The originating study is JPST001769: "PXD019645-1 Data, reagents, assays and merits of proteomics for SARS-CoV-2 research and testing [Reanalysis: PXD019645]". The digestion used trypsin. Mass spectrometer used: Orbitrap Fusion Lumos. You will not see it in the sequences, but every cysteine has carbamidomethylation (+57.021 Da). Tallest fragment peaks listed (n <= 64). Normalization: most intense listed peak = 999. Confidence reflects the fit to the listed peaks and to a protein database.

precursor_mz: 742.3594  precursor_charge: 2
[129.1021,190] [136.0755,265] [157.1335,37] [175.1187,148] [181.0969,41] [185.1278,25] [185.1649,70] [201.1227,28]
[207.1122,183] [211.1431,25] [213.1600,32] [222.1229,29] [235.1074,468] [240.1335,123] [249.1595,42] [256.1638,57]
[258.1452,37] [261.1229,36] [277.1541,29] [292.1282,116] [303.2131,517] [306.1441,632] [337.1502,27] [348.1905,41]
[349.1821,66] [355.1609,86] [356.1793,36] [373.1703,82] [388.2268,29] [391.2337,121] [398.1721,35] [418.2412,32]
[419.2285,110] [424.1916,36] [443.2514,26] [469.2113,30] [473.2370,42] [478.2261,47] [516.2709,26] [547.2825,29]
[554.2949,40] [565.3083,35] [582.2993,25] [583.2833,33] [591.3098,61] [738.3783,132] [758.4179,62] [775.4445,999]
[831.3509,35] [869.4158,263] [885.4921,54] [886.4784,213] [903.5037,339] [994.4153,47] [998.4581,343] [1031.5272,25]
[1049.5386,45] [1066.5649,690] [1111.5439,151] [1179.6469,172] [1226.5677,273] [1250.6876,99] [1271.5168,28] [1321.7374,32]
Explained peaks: y1 175.1187 | y3 349.1821 | y4 478.2261 | y5 591.3098 | y6 738.3783 | y7 869.4158 | y8 998.4581 | y9 1111.5439 | y10 1226.5677 | b2 258.1452 | b3 373.1703 | b2-H2O 240.1335 | b3-H2O 355.1609
Possible peptides:
1. EKDIEMFLESSR (99%)
Modified residues: none; Formula: C63H102N16O23S; Theoretical neutral mass: 1482.7024 Da; Precursor mass error: +1.2 ppm; Backbone bonds with an ion: 9 of 11; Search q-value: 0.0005; Measured neutral mass: 1482.704 Da